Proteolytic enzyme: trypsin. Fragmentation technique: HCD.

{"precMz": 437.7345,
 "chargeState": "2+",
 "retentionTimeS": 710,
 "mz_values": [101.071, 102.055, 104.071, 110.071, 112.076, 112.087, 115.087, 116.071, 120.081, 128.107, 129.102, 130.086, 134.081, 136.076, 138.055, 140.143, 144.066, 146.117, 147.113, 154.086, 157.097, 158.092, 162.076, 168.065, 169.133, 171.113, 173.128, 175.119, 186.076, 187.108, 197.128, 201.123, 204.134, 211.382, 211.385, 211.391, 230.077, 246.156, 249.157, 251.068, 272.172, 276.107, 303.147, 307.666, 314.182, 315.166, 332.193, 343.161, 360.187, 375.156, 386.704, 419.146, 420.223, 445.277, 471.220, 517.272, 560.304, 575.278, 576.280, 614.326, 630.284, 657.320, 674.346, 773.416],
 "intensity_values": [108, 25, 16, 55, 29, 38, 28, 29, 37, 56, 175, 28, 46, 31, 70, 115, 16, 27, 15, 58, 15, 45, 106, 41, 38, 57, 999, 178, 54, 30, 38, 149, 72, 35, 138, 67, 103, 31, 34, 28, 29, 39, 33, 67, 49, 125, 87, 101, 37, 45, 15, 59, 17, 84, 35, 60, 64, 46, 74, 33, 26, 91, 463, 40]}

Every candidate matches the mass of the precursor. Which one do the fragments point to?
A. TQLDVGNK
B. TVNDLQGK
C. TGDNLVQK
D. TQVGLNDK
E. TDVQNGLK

TVNDLQGK, choice B.

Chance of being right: 0.99
Annotated peaks: 101.071 is imm(Q), 129.102 is y1-H2O, 130.086 is y1-NH3, 147.113 is y1, 173.128 is a2, 187.108 is y2-NH3, 201.123 is b2, 204.134 is y2, 230.077 is ND internal, 314.182 is y3-H2O, 315.166 is b3, 332.193 is y3, 343.161 is NDL internal, 445.277 is y4, 471.220 is NDLQ internal, 560.304 is y5, 657.320 is y6-NH3, 674.346 is y6, 773.416 is y7